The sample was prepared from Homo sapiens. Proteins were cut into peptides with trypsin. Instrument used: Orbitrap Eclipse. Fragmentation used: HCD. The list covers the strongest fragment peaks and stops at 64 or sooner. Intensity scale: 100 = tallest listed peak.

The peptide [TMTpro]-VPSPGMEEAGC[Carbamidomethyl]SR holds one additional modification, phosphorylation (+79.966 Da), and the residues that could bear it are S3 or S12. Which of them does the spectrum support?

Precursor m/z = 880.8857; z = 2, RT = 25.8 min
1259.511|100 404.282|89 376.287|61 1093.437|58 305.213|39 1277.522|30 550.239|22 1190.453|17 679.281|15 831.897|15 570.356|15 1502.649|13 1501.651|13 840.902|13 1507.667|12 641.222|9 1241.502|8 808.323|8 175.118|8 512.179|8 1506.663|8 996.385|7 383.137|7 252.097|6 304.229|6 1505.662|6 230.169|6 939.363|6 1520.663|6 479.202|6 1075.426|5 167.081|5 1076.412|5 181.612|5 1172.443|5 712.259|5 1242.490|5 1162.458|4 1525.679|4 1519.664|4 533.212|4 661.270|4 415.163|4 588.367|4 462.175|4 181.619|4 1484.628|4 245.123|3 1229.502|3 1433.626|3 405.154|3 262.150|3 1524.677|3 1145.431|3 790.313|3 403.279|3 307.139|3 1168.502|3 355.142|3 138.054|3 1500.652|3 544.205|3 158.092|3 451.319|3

Site assignment: S3 ([TMTpro]-VPS[Phospho]PGMEEAGC[Carbamidomethyl]SR). Modification at S3 explains y5 at 550.239, y6 at 679.281 and y10 at 1093.437; modification at S12 does not.

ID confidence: firm
Identified fragments:
y1-NH3	158.092
y1	175.118
y2-NH3	245.123
y2	262.150
whole tag	305.213
a1	376.287
b1	404.282
y3-NH3	405.154
internal PGME	415.163
y4-NH3	462.175
y4	479.202
y5-NH3	533.212
internal PGMEE	544.205
y5	550.239
b3-H3PO4	570.356
y6-H2O	661.270
y6	679.281
y7-H2O	790.313
y7	808.323
precursor-H3PO4²⁺	831.897
y8	939.363
y9	996.385
y10-H2O	1075.426
y10-NH3	1076.412
y10	1093.437
y11-H3PO4	1162.458
y12-H3PO4	1259.511